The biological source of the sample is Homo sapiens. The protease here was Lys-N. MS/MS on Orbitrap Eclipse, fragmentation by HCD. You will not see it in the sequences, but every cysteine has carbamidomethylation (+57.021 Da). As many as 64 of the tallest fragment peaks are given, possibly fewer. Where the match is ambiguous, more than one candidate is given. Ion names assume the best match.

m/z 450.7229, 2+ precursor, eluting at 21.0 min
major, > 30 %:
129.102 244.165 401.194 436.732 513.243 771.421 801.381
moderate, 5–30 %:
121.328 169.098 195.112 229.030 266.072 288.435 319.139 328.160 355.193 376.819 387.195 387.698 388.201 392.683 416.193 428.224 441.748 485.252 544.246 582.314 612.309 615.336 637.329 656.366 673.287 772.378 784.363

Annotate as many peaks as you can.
{"y2": 319.14, "y3": 416.19, "y4": 513.24, "y5": 612.31, "b3": 388.20, "b4": 485.25, "b5": 582.31}

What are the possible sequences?
KCVPPHY (very high, 98%)

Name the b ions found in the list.
b3, b4 and b5.

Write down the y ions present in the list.
y2, y3, y4 and y5.

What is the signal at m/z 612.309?
For m/z 612.309, the assignment is y5: the last 5 residues (VPPHY), charge 1+.